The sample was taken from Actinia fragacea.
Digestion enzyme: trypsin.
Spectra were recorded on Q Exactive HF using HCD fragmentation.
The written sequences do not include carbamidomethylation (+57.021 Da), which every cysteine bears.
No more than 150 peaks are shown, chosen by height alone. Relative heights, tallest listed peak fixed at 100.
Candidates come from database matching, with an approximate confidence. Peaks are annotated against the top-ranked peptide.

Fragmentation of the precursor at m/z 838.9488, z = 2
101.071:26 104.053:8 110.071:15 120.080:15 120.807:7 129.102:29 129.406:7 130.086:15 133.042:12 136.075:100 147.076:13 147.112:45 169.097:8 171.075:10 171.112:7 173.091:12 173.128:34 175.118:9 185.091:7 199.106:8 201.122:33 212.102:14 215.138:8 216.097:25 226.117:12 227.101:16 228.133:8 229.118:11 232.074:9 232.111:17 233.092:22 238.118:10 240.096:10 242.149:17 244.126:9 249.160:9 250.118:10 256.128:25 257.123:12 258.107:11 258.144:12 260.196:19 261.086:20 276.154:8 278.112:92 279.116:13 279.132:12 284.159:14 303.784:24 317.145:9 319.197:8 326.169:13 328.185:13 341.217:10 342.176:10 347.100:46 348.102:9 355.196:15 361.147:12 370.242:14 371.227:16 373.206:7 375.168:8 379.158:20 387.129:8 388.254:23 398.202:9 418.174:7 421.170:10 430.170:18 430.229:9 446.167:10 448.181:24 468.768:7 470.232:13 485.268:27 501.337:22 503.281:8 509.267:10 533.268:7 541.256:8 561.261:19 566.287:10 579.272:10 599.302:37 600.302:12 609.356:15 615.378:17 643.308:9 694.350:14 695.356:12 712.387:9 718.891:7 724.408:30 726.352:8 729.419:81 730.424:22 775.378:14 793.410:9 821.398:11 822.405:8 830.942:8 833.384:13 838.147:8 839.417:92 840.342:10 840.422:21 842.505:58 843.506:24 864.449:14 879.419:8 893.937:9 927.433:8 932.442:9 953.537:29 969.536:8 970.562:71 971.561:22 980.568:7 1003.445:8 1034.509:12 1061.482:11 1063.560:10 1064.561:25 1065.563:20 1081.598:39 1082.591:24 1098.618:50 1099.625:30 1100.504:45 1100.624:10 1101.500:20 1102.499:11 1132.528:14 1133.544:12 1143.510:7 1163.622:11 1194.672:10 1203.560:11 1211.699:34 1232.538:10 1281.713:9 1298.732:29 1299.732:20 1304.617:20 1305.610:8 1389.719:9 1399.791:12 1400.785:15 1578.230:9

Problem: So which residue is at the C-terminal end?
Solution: Lysine [K].

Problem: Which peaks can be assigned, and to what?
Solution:
147.112  y1 +K
260.196  y2 +I
388.254  y3 +Q
501.337  y4 +L
615.378  y5 +N
729.419  y6 +N
842.505  y7 +I
970.562  y8 +Q
1098.618  y9 +Q
1211.699  y10 +L
1298.732  y11 +S
1399.791  y12 +T
278.112  b2 +YN
379.158  b3 +T
579.272  b5 +SL
129.102  y1-H2O
130.086  y1-NH3
370.242  y3-H2O
371.227  y3-NH3
712.387  y6-NH3
953.537  y8-NH3
1081.598  y9-NH3
1194.672  y10-NH3
1281.713  y11-NH3
261.086  b2-NH3
361.147  b3-H2O
448.181  b4-H2O
561.261  b5-H2O
250.118  a2
173.128  int. SL-CO
201.122  int. SL
216.097  int. NT
228.133  int. IN
242.149  int. LQ
257.123  int. QQ
342.176  int. INN
430.229  int. TSLQ
470.232  int. QINN
101.071  immonium Q
136.075  immonium Y
279.116  b2 isotope
730.424  y6 isotope
843.506  y7 isotope
971.561  y8 isotope
1099.625  y9 isotope
1100.624  y9 2nd isotope
1299.732  y11 isotope
1400.785  y12 isotope

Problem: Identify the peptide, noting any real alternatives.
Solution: YNTSLQQINNLQIK [confident]

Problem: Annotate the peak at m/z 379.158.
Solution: Peak m/z 379.158 -> b3: the first 3 residues (YNT), charge 1+.

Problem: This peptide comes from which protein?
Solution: Early endosome antigen 1-like (LOC116305142, A0A6P8IUA8, Actinia tenebrosa), residues 355 to 368.